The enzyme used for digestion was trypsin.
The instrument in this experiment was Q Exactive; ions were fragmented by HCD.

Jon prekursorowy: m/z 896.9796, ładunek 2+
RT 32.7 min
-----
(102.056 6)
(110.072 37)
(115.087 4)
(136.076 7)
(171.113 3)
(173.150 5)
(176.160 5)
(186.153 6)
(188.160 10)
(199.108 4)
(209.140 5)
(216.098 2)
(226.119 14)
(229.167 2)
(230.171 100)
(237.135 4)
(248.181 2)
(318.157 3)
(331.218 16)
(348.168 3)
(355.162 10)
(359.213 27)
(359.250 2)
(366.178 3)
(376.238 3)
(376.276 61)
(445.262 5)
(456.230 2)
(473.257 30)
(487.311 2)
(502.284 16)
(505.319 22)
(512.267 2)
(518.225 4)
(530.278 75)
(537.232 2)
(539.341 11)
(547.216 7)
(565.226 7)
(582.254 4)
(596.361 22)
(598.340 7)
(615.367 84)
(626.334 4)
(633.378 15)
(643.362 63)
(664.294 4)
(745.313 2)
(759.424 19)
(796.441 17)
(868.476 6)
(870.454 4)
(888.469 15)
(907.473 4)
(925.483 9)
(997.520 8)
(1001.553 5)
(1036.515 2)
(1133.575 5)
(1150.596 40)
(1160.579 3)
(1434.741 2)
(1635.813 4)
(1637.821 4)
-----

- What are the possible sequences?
  (+229.16)-ENGLPQEYQEK(+229.16) [0.99]

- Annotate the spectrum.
  376.28 = y1; 505.32 = y2; 633.38 = y3; 796.44 = y4; 925.48 = y5; 1150.60 = y7; 1434.74 = y10; 359.21 = b1; 473.26 = b2; 530.28 = b3; 643.36 = b4; 868.48 = b6; 997.52 = b7; 1160.58 = b8; 359.25 = y1-NH3; 487.31 = y2-H2O; 615.37 = y3-H2O; 907.47 = y5-H2O; 1036.52 = y6-NH3; 1133.58 = y7-NH3; 456.23 = b2-NH3; 512.27 = b3-H2O; 626.33 = b4-NH3; 331.22 = a1; 445.26 = a2; 502.28 = a3; 888.47 = precursor-NH3++; 171.11 = internal GL; 226.12 = internal PQ; 355.16 = internal PQE; 518.23 = internal PQEY; 102.06 = imm E; 136.08 = imm Y; 230.17 = cleaved tag

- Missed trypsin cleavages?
  No.